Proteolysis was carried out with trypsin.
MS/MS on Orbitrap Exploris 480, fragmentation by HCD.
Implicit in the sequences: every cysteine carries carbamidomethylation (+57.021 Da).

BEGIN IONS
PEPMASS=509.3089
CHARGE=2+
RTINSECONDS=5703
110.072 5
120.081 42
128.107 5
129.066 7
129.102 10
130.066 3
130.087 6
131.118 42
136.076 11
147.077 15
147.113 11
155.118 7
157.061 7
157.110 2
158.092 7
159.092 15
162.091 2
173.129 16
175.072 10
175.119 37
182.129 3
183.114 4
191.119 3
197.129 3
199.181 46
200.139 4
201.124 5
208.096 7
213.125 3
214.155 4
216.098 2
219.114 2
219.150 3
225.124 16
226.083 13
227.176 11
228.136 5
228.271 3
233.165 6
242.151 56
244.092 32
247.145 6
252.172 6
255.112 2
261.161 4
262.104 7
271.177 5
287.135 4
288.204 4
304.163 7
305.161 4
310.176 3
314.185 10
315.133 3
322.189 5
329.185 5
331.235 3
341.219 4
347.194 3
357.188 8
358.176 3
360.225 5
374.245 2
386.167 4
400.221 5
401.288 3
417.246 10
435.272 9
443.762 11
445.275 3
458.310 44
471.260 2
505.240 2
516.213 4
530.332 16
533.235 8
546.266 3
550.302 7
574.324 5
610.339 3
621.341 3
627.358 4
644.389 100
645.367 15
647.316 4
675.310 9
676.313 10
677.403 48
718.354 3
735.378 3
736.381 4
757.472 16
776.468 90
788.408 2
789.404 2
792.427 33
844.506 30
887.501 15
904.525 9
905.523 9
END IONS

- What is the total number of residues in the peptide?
  It has 8 residues.

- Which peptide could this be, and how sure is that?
  LQVFLLER
Certainty: confident, 99%

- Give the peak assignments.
  y1 175.119
y2 304.163
y3 417.246
y4 530.332
y5 677.403
y6 776.468
y7 904.525
b2 242.151
b3 341.219
y1-18 157.110
y1-17 158.092
y2-17 287.135
y3-17 400.221
y7-17 887.501
y7-18^2 443.762
b2-17 225.124
b4-17 471.260
a2 214.155
internal-FLL 374.245
imm F 120.081
y7 isotope 905.523
Probable second peptide in the scan: SSSIWGILR, 2+, precursor 509.79. Ions: b2 175.072, b3 262.104, y2 288.204, y3 401.288, y4 458.310, y5 644.389, y6 757.472, y7 844.506